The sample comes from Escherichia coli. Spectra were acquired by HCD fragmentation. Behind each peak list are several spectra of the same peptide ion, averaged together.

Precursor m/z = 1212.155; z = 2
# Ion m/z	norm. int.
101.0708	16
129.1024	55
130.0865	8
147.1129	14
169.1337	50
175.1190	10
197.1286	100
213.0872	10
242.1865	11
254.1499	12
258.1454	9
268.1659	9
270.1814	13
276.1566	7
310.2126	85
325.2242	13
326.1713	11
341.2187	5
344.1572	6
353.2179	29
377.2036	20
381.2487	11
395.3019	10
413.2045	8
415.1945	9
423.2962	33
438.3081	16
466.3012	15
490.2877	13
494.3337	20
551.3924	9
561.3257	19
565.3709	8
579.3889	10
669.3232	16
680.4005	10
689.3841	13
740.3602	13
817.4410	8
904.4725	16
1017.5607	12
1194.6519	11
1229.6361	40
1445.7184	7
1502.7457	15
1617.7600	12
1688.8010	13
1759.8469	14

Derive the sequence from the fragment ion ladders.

Precursor at m/z 1212.155 and 2+, hence neutral mass 2422.295 Da.

The y-ion series, read from the C-terminus, with a start of 19.018 (water plus a proton):
y1 147.1129: +128.0951 = K
y2 276.1566: +129.0437 = E
y3 377.2036: +101.0470 = T
y4 490.2877: +113.0841 = L/I
y5 561.3257: +71.0380 = A
y6 689.3841: +128.0584 = Q
y7 817.4410: +128.0569 = Q
y8 904.4725: +87.0315 = S
y9 1017.5607: +113.0882 = L/I
y11 1229.6361: +212.0754 = possibly D + P
y13 1445.7184: +216.0823 = possibly C + L/I, or D + T, or E + S
y14 1502.7457: +57.0273 = G
y15 1617.7600: +115.0143 = D
y16 1688.8010: +71.0410 = A
y17 1759.8469: +71.0459 = A
The last y ion falls 663.46 short of MH+, which corresponds to a gap (residues unknown)

b ladder, read from the N-terminal end, beginning with a proton (1.007):
b2 242.1865: +241.1792 = possibly K + L/I
b4 438.3081: +196.1216 = possibly P + V
b5 551.3924: +113.0843 = L/I

Joining the ladders at b 551.3924 and y 1759.8469: 113.07 = L/I

Combined: {241.1792}{196.1216}LLAADG{216.0823}{212.0754}LSQQALTEK. These steps give only the mass of each gap. I and L are not distinguished.

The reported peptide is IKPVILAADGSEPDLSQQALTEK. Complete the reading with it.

241.1792 = IK (calculated 241.179)
196.1216 = PV (calculated 196.121)
216.0823 = SE (calculated 216.075)
212.0754 = PD (calculated 212.080)
The whole peptide comes to 2422.296 Da, against 2422.295 measured.

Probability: 99%
Fragment matches:
int. PVI: 310.21
y1-H2O: 129.10
y11: 1229.64
int. PVIL: 423.30
y3: 377.20
int. PVILA: 494.33
y5: 561.33
imm Q: 101.07
b4: 438.31
int. PDLSQQ: 669.32
y8: 904.47
y14: 1502.75
y1: 147.11
y17: 1759.85
y4: 490.29
y16: 1688.80
int. KPV: 325.22
y6: 689.38
y9: 1017.56
y15: 1617.76
int. PDL: 326.17
b2: 242.19
b5: 551.39
y2-H2O: 258.15
int. SQQA: 415.19
int. PVILAA: 565.37
y1-NH3: 130.09
y7: 817.44
int. PDLS: 413.20
y13: 1445.72
y2: 276.16
int. SQQ: 344.16